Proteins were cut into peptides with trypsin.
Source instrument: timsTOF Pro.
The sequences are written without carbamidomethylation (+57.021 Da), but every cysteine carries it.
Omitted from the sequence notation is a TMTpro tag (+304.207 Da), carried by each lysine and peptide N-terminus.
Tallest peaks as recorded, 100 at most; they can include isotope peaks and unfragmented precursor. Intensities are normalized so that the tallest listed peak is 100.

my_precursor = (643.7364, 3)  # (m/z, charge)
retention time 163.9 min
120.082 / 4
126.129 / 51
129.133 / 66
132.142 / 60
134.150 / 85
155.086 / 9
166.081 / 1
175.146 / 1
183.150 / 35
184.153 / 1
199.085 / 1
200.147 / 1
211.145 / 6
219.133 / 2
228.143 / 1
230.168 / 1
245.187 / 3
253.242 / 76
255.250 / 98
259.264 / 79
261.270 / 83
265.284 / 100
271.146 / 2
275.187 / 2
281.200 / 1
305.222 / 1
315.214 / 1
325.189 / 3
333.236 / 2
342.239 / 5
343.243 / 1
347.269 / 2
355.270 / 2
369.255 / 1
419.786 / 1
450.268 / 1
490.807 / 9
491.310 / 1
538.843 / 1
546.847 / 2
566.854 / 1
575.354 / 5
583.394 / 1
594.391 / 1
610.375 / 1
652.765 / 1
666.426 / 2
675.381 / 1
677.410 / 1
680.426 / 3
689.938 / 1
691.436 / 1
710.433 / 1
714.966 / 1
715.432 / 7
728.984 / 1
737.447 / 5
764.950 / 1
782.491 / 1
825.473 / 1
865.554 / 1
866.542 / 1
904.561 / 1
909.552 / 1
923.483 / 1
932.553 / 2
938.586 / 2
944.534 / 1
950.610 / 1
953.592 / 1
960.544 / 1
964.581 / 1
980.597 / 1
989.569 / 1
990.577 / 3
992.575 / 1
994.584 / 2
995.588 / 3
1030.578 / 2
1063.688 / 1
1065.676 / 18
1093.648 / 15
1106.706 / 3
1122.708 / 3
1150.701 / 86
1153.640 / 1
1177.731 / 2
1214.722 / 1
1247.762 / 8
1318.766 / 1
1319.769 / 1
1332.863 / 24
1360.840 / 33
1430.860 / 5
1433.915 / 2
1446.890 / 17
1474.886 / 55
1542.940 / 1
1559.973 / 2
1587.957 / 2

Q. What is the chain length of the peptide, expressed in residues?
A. The peptide is 13 residues long.

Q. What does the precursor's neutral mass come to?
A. Neutral mass = 3 × (m/z − 1.00728) = 1928.187 Da.

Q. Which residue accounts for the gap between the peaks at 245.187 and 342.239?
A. The step is 97.052; proline (P) has residue mass 97.053 and matches it.

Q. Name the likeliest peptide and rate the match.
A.
* KEGGLGPLNIPLL (confidence 99%)

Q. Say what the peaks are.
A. 245.187: y2 | 342.239: y3 | 369.255: b1^2+ | 866.542: b2 | 980.597: b4 | 490.807: b4^2+ | 1150.701: b6 | 1247.762: b7 | 1360.840: b8 | 1474.886: b9 | 1587.957: b10 | 538.843: b5-NH3^2+ | 566.854: b6-H2O^2+ | 1122.708: a6 | 1446.890: a9 | 1559.973: a10 | 325.189: internal PLN | 126.129: reporter | 129.133: reporter | 132.142: reporter | 134.150: reporter | 343.243: y3 iso1 | 491.310: b4^2+ iso1